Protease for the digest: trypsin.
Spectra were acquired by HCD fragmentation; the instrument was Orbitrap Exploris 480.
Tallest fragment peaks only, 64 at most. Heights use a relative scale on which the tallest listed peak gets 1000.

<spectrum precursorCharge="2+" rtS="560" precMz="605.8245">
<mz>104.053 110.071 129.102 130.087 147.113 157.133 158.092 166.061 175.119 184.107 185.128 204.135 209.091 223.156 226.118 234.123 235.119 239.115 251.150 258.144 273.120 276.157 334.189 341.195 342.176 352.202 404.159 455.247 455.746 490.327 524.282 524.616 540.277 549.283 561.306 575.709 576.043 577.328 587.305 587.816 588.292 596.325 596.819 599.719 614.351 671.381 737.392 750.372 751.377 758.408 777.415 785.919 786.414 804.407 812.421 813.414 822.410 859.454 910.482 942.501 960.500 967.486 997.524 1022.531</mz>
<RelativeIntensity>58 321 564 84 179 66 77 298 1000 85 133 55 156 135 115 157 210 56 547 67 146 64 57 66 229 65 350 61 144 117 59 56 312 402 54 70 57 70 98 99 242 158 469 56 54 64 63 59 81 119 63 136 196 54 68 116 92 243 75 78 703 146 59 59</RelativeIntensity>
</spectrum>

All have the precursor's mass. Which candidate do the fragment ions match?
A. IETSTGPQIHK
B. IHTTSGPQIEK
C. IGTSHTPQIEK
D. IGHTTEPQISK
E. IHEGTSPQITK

B: IHTTSGPQIEK. A count of matched b and y ions gives 2 for A, 12 for B, 5 for C, 2 for D and 4 for E.

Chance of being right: 0.99
Peak annotations: 110.071 -> imm H | 129.102 -> y1-18 | 130.087 -> y1-17 | 147.113 -> y1 | 223.156 -> a2 | 251.150 -> b2 | 258.144 -> y2-18 | 276.157 -> y2 | 334.189 -> b3-18 | 352.202 -> b3 | 540.277 -> b5 | 549.283 -> y10^2 | 596.819 -> p-18^2 | 614.351 -> y5 | 671.381 -> y6 | 758.408 -> y7 | 804.407 -> b8-18 | 822.410 -> b8 | 859.454 -> y8 | 942.501 -> y9-18 | 960.500 -> y9